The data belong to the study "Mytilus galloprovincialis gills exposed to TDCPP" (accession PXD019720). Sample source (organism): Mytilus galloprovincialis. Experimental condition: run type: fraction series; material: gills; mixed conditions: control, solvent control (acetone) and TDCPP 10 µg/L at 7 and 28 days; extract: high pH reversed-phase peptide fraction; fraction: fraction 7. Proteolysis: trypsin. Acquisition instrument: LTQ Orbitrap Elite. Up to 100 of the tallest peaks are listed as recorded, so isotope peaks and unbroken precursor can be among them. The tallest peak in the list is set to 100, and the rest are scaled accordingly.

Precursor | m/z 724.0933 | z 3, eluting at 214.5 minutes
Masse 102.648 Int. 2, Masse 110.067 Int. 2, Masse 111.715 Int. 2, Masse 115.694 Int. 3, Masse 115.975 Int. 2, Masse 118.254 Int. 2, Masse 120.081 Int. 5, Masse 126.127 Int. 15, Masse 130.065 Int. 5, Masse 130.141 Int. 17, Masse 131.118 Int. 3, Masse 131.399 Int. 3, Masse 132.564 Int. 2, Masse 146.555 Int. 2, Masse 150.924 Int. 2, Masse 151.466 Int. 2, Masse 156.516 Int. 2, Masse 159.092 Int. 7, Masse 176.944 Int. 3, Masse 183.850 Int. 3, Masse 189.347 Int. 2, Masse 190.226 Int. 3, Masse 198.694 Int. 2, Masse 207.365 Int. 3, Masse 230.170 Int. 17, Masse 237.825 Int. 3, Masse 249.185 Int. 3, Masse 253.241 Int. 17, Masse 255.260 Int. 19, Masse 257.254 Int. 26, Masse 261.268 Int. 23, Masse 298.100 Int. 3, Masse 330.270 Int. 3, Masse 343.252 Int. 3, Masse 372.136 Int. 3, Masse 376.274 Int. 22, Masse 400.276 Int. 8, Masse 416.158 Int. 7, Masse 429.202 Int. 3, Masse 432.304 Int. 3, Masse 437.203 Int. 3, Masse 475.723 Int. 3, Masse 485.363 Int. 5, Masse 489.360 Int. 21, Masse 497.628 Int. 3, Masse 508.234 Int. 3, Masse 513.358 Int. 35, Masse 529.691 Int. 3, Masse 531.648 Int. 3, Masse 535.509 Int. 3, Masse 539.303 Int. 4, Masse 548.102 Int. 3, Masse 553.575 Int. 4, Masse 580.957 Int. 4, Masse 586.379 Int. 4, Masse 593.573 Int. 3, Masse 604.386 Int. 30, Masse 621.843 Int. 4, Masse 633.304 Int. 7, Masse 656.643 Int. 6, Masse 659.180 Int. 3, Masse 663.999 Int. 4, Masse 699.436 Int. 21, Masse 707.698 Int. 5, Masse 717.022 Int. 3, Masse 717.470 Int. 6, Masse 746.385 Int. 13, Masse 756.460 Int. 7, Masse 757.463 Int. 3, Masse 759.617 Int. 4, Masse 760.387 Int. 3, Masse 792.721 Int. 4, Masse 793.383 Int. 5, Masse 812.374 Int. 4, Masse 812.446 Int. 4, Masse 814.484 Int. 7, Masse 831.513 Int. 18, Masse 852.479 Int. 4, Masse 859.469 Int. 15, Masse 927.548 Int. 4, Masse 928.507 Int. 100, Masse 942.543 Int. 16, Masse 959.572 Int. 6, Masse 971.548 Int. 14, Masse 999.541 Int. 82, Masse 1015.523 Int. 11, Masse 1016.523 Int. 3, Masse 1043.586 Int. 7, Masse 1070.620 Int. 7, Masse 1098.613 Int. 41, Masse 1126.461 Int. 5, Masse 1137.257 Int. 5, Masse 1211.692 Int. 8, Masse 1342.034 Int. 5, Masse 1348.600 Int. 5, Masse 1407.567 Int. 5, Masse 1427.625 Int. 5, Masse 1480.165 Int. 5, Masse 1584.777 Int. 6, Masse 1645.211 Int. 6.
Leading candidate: (tmt)-LGIWGGDAVLQNLDLK(tmt) (confidence 99%)
Modified residues: a TMT 6/10/11-plex tag on the N-terminus and a TMT 6/10/11-plex tag on K16
Elemental formula: C94[13C]8H166N22[15N]2O27
Calculated monoisotopic mass: 2169.2563 Da
Matched intensity: 60%
Bond coverage: 14 of 15
Observed mass: 2169.258 Da
Order taken from the database: G6-D7
Ion assignments:
126.13 → reporter ion
130.14 → reporter ion
159.09 → imm W
230.17 → intact tag
343.25 → b1
376.27 → y1
400.28 → b2
416.16 → int. WGGD
485.36 → a3
489.36 → y2
513.36 → b3
586.38 → y3-18
604.39 → y3
699.44 → b4
717.47 → y4
756.46 → b5
757.46 → b5 M+1
814.48 → y5-17
831.51 → y5
928.51 → b7
942.54 → y6-17
959.57 → y6
971.55 → a8
999.54 → b8
1070.62 → a9
1098.61 → b9
1211.69 → b10